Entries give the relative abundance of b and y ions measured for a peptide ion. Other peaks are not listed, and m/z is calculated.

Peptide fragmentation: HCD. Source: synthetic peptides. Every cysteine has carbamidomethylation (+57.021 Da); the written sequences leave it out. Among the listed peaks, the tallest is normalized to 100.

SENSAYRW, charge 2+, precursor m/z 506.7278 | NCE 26
205.097 6 y1
217.082 56 b2
331.125 7 b3
361.198 9 y2
398.690 7 y6++
404.683 1 b7++
418.157 5 b4
463.212 2 y7++
524.262 30 y3
595.299 26 y4
682.331 36 y5
796.374 100 y6
808.358 8 b7
925.416 1 y7

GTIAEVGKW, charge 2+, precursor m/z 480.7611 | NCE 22
159.076 13 b2
205.097 24 y1
272.160 13 b3
333.192 6 y2
343.198 20 b4
390.214 31 y3
401.727 43 y7++
452.250 2 y8++
489.282 34 y4
571.309 13 b6
618.325 57 y5
628.330 4 b7
689.362 100 y6
756.425 10 b8
802.446 26 y7

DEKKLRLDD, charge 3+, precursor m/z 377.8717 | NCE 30
134.045 96 y1
245.077 18 b2
249.072 25 y2
380.222 9 y6++
385.730 13 b6++
442.272 56 b7++
444.269 68 y7++
499.785 100 b8++
508.790 38 y8++
518.257 44 y4
631.341 72 y5
759.436 53 y6

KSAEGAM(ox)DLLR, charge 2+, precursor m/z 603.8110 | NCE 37
175.119 65 y1
216.134 27 b2
287.171 8 b3
288.203 11 y2
401.287 100 y3
416.214 5 b4
516.314 22 y4
663.349 8 y5
734.387 8 y6
791.408 49 y7
806.335 8 b8
920.451 27 y8
991.488 32 y9
1078.520 57 y10

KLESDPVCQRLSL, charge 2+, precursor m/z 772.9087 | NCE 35
219.134 1 y2
242.186 9 b2
371.229 8 b3
458.261 2 b4
486.768 2 y8++
488.319 4 y4
573.288 20 b5
607.303 2 b10++
616.378 4 y5
707.361 2 b12++
769.409 2 b7
776.408 10 y6
875.477 4 y7
972.530 100 y8
1087.556 5 y9
1174.589 12 y10
1303.631 15 y11
1416.715 6 y12

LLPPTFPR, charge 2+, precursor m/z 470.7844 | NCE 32
227.175 5 b2
272.172 2 y2
309.174 34 y5++
357.700 100 y6++
419.240 3 y3
520.288 11 y4
617.341 48 y5
714.393 38 y6

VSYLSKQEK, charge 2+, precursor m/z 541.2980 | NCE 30
147.113 27 y1
187.108 38 b2
276.155 5 y2
350.171 23 b3
366.716 4 y6++
404.214 11 y3
448.248 84 y7++
463.255 4 b4
491.764 100 y8++
619.341 80 y5
678.382 4 b6
732.425 62 y6
895.488 61 y7
935.483 11 b8
982.520 41 y8

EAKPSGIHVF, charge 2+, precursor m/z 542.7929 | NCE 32
166.086 13 y1
201.087 3 b2
265.155 18 y2
329.182 3 b3
378.706 8 y7++
402.214 50 y3
410.719 51 b8++
442.753 15 y8++
460.253 15 b9++
478.272 3 y9++
513.267 1 b5
515.298 5 y4
570.288 1 b6
572.319 5 y5
659.351 8 y6
683.372 24 b7
756.404 100 y7
820.431 11 b8
884.499 7 y8

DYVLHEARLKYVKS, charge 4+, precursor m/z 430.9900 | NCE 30
106.050 17 y1
234.145 21 y2
248.642 2 y4++
279.098 20 b2
322.203 5 y8+++
333.213 5 y3
378.166 3 b3
410.903 94 y10+++
447.282 8 y7++
448.598 100 y11+++
481.621 79 y12+++
482.801 12 y8++
496.277 4 y4
535.975 11 y13+++
539.303 3 b13+++
547.322 38 y9++
615.851 77 y10++
624.372 1 y5
672.393 28 y11++
721.928 2 y12++
737.456 2 y6
964.594 1 y8
1093.636 2 y9

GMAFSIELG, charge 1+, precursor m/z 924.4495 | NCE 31
189.069 30 b2
189.123 14 y2
260.106 100 b3
318.166 6 y3
407.175 20 b4
494.207 31 b5
607.291 12 b6
736.333 15 b7
849.417 7 b8

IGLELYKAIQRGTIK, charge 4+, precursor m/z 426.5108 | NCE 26
147.113 3 y1
171.113 8 b2
413.239 1 b4
430.935 2 y11+++
443.777 3 y8++
473.949 7 y12+++
507.825 4 y9++
511.643 12 y13+++
530.651 100 y14+++
589.356 7 y10++
645.898 8 y11++
710.420 13 y12++
722.420 2 b13++